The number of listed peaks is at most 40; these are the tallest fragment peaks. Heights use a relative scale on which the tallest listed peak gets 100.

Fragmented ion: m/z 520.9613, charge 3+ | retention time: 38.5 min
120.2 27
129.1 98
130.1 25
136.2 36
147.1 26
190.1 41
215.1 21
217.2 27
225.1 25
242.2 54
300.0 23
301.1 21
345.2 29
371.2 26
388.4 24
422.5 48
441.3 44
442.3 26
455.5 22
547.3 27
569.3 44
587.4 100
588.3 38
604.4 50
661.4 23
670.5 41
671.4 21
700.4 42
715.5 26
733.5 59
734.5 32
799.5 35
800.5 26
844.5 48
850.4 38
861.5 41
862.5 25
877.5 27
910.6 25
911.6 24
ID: KELDTIQECIKLK
Assignment confidence: 99%
Mods: none | Formula: C68H121N17O22S | Theoretical neutral mass: 1559.8593 Da | Precursor mass error: +1.8 ppm | Share of listed intensity explained: 43% | Source protein: Uveal autoantigen with coiled-coil domains and ankyrin repeats (Uaca, Q8CGB3) | Protein positions: 974-986
Peaks accounted for:
129.1 y1-H2O
147.1 y1
242.2 y2-H2O
371.2 b3
388.4 y3
569.3 b5-H2O
587.4 b5 or b10 2+
604.4 y5
700.4 b6
733.5 y6
734.5 y6 13C
861.5 y7
862.5 y7 13C

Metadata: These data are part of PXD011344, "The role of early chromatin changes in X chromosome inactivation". The sample was taken from Mus musculus. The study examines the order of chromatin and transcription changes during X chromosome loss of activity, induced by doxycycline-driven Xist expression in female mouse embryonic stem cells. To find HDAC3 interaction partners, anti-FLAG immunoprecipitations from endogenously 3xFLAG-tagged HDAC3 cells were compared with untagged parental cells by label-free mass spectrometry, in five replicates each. Sample details: strain: TX1072 female embryonic stem cell line or derived clone; material: embryonic stem cell nuclear extract; extract: anti-FLAG immunoprecipitation, on-bead digest. Digest: trypsin. Spectra were acquired by HCD fragmentation; the instrument was Orbitrap Fusion. The fragment scans are low resolution (about ±0.5 m/z).